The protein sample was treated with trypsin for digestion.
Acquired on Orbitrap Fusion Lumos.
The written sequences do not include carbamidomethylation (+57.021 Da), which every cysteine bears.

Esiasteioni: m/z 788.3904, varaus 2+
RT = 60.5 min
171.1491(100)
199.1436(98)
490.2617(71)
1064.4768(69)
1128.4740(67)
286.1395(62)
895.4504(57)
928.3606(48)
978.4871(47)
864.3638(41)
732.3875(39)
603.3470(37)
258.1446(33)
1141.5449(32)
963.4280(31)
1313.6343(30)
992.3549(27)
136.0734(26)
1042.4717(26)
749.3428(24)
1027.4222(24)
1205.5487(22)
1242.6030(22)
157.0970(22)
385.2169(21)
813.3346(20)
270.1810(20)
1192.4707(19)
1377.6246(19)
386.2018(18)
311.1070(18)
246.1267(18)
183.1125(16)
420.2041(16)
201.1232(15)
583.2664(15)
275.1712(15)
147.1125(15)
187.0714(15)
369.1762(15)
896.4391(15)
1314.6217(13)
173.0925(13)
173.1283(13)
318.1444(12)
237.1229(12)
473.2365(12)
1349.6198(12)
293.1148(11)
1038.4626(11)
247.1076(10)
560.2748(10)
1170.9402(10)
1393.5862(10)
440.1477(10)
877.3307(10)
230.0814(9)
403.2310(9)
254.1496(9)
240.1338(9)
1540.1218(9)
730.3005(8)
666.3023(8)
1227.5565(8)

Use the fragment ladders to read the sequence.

The uncharged mass of the precursor at m/z 788.3904 (2+) is 1574.766 Da.

y ions in order from the C-terminus, measured from water plus a proton (19.018):
y1 147.1125: +128.0947 = K
y2 275.1712: +128.0587 = Q
y3 403.2310: +128.0598 = Q
y4 490.2617: +87.0307 = S
y5 603.3470: +113.0853 = L/I
y6 732.3875: +129.0405 = E
y7 895.4504: +163.0629 = Y
y9 1205.5487: +310.0983 = tentatively M(+15.99) + Y, order unknown
y11 1377.6246: +172.0759 = tentatively A + T, order unknown
From the final y ion to the whole peptide (MH+): 198.15 = maybe V + V

For the b series, read from the N-terminus and start from a proton (1.007):
b2 199.1436: +198.1363 = maybe V + V
b3 270.1810: +71.0374 = A

The complement of y 1205.5487 lies 101.05 from b 270.1810: T

Result: <198.1363>AT<310.0983>YELSQQK, incomplete where a mass is shown. L is written for L/I.

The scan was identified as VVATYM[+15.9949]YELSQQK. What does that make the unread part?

198.1363 = VV (calculated 198.137)
310.0983 = YM[+15.9949] (calculated 310.099)
Peptide mass: 1574.765 Da (calculated).

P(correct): 99%
Fragment assignments: a2 = 171.1491, b2 = 199.1436, y4 = 490.2617, y7 = 895.4504, y8-CH4SO = 978.4871, y6 = 732.3875, y5 = 603.3470, y2-NH3 = 258.1446, y9-CH4SO = 1141.5449, y11-CH4SO = 1313.6343, imm. Y = 136.0734, y9 = 1205.5487, y10-CH4SO = 1242.6030, y3-H2O = 385.2169, b3 = 270.1810, y11 = 1377.6246, y3-NH3 = 386.2018, y2 = 275.1712, y1 = 147.1125, y4-NH3 = 473.2365, internal M[+15.9949]YE = 440.1477, y3 = 403.2310
Likely co-fragmented peptide: VGEVTVDM[+15.9949]M[+15.9949]YGGMR, charge 2, m/z 788.84; its peaks: b2 = 157.0970, b3 = 286.1395, y4 = 420.2041, y5 = 583.2664, y6 = 730.3005, y7 = 877.3307, y8 = 992.3549, y10 = 1192.4707